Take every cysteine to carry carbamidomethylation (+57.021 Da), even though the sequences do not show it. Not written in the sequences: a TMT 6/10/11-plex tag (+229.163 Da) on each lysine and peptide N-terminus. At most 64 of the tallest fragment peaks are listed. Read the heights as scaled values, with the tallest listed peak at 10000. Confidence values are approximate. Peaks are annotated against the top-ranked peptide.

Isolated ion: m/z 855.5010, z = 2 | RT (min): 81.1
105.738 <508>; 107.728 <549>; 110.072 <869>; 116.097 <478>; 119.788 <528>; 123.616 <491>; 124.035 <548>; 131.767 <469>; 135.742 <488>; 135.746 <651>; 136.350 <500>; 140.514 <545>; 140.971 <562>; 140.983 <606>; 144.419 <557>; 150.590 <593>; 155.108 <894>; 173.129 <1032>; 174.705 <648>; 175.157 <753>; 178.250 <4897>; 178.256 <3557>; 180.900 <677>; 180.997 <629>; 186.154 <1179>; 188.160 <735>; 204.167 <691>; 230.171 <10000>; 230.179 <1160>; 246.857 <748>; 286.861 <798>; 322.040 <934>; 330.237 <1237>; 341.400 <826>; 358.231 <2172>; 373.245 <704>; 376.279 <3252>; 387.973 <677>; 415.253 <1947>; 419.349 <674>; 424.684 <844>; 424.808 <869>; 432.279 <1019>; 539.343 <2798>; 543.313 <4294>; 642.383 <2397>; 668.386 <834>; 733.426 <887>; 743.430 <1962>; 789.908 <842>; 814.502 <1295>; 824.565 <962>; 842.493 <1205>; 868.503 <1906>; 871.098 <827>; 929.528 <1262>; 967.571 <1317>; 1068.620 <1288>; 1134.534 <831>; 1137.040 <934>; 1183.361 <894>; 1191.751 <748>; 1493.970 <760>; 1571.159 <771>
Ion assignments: {"230.171": "tag ion", "330.237": "a1", "358.231": "b1", "376.279": "y1", "415.253": "b2", "539.343": "y2", "543.313": "b3", "642.383": "b4", "668.386": "y3", "743.430": "b5", "814.502": "a6", "842.493": "b6", "868.503": "y5", "929.528": "b7", "967.571": "y6", "1068.620": "y7"}
First choice: QGQVTVSLEYK (confidence 0.99)
Chemical formula: C71[13C]8H130N16[15N]2O23; Calculated monoisotopic mass: 1708.9765 Da; Mass error: +6.4 ppm; Matched intensity: 48%; Cleavages seen: 10 of 10; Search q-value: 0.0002

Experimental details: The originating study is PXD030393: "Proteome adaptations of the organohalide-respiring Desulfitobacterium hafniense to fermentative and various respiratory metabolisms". The biological material was derived from Desulfitobacterium hafniense DCB-2. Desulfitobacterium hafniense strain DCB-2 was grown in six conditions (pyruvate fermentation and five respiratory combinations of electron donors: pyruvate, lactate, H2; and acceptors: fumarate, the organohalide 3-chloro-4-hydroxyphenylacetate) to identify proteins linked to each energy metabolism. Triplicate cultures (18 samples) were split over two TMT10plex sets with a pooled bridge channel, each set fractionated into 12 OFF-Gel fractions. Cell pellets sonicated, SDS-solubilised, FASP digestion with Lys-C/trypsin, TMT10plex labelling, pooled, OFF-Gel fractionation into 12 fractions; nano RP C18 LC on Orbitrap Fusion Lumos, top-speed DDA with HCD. Experimental condition: strain: DCB-2; material: cells; extract: OFF-Gel peptide fraction; fraction: 07. The enzyme used for digestion was trypsin. Acquired on Orbitrap Fusion Lumos with HCD.